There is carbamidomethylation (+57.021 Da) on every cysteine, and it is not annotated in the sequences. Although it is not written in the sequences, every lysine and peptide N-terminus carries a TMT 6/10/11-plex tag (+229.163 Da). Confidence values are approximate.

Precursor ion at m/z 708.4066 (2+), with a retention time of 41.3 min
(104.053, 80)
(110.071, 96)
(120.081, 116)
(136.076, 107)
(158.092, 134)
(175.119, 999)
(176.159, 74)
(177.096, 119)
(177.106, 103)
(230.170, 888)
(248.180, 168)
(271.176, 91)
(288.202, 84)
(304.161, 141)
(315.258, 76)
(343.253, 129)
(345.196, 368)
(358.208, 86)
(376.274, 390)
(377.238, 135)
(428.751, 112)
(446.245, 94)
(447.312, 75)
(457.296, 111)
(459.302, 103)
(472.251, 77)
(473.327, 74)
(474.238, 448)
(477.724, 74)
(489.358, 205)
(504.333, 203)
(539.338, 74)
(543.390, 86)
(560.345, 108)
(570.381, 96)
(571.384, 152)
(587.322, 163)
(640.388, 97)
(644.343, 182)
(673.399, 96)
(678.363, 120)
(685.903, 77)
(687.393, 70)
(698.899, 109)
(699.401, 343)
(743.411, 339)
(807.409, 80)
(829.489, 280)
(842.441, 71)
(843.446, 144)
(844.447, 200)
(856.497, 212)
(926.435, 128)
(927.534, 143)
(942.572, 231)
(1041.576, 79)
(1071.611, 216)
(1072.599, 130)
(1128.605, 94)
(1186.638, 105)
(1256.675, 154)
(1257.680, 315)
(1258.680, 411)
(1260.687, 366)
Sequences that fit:
  DEIGVLANSLR [0.99]
PTMs: only the fixed ones
Molecular formula: C58[13C]4H107N16[15N]O20
Monoisotopic mass: 1414.7983 Da
Precursor mass error: +0.3 ppm
Precursor neutral mass: 1414.799 Da
Residues whose order the peaks leave open: none
Labelled peaks: y1-NH3+ 158.09, y1+ 175.12, whole tag 230.17, y2-NH3+ 271.18, y2+ 288.20, b1+ 345.20, y3-NH3+ 358.21, a2+ 446.25, y4-NH3+ 472.25, b2+ 474.24, b3+ 587.32, b4+ 644.34, y6+ 673.40, prec-H2O++ 699.40, b5+ 743.41, y8+ 829.49, b6+ 856.50, b7+ 927.53, y9+ 942.57, b8+ 1041.58, y10+ 1071.61, b9+ 1128.61

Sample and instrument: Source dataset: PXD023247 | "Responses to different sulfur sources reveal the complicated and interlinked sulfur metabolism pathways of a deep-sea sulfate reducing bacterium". The specimen is from Oceanidesulfovibrio marinus. Sample details: run type: fraction series; strain: CS1; material: cells. Digestion was done with trypsin. Data were collected with HCD fragmentation on Q Exactive Plus.